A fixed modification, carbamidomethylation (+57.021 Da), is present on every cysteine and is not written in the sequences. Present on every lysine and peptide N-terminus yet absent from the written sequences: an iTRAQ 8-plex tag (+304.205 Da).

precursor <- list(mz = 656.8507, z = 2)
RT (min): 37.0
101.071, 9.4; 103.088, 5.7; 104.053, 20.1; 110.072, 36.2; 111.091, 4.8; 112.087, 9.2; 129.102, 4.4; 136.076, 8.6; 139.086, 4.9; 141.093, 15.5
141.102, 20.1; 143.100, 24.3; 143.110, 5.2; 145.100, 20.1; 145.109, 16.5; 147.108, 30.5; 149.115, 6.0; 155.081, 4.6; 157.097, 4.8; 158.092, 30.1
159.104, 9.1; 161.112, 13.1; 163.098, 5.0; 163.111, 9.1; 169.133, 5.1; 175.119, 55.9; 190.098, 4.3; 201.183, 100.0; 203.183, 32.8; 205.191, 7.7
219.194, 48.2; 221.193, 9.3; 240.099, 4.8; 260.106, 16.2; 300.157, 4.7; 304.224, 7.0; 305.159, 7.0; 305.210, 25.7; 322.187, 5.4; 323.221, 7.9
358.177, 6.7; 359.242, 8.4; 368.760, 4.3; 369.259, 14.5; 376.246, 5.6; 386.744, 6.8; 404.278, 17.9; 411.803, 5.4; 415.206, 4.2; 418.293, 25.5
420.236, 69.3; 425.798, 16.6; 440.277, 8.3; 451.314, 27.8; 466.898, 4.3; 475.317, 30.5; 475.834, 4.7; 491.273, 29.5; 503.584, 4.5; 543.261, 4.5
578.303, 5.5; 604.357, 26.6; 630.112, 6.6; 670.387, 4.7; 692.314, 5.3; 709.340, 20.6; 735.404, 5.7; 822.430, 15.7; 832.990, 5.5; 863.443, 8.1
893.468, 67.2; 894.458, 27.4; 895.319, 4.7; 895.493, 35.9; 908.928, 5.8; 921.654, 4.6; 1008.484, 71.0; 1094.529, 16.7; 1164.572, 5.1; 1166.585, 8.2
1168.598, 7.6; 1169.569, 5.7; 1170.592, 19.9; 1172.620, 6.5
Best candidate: DAIMQQFR
How sure: 99%
Chemical formula: C50[13C]7H93N16[15N]O16S | Theoretical neutral mass: 1311.6912 Da | Mass error: -3.3 ppm | Intensity explained: 31% | Backbone bonds with an ion: 7 of 7 | Measured neutral mass: 1311.687 Da | Order not shown by the fragments: none
Peaks accounted for:
| m/z | ion |
|---|---|
| 420.236 | b1 |
| 893.468 | y7 |
| 175.119 | y1 |
| 158.092 | y1-NH3 |
| 491.273 | b2 |
| 604.357 | b3 |
| 305.210 | cleaved tag |
| 709.340 | y5 |
| 104.053 | imm M |
| 822.430 | y6 |
| 101.071 | imm Q |
| 112.087 | imm R-NH3 |
| 863.443 | b5 |
| 305.159 | y2-NH3 |
| 735.404 | b4 |
| 578.303 | y4 |
| 322.187 | y2 |
| 692.314 | y5-NH3 |

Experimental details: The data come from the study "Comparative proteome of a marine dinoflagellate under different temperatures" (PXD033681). The sample is from Prorocentrum donghaiense. Trizol protein extraction, reduction/alkylation, trypsin digestion, C18 desalting, iTRAQ 8-plex labelling, high-pH reversed-phase fractionation, nano-LC-MS/MS on a Q Exactive. Protease for the digest: trypsin. Mass spectrometer: Q Exactive. Fragmentation method: HCD.